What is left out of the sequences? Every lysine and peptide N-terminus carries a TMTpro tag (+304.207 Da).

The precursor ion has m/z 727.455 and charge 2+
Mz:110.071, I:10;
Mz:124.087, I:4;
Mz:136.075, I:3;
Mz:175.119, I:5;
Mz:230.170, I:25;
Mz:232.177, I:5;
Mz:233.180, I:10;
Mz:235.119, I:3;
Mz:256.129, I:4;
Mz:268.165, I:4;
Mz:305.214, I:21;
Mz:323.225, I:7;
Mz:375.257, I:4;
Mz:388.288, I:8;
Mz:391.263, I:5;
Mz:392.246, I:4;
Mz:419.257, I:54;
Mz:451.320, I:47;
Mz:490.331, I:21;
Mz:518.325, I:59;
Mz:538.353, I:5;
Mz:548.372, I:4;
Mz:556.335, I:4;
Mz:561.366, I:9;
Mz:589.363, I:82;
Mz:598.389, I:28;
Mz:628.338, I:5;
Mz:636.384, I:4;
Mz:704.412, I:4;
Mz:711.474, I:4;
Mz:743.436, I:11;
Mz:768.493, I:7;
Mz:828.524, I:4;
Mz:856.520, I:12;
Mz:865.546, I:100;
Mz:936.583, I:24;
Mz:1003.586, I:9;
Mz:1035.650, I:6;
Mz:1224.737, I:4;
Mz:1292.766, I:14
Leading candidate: NVAPGIFK
Match probability: 99%
Runners-up: none
Modifications: only the fixed ones
Formula: C56[13C]14H114N12[15N]4O16
Calculated monoisotopic mass: 1452.8950 Da
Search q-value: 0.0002
Residues whose order the peaks leave open: none
Peak labels:
int VAP	268.165
whole tag	305.214
a1	391.263
b1	419.257
y1	451.320
a2	490.331
b2	518.325
a3	561.366
b3	589.363
y2	598.389
y3	711.474
b5	743.436
y4	768.493
a6	828.524
b6	856.520
y5	865.546
y6	936.583
b7	1003.586
y7	1035.650

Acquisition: Sample source (organism): Mus musculus. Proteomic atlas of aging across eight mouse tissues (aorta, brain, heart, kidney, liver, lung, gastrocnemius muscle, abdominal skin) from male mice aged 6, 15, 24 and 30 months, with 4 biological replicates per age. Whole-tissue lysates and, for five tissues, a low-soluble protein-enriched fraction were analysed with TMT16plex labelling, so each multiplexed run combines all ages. Conditions of this sample: strain: C57BL/6J; genotype: wild type; mixed in run: ages 6, 15, 24 and 30 months. Digestion: trypsin. The instrument used was Orbitrap Fusion Lumos.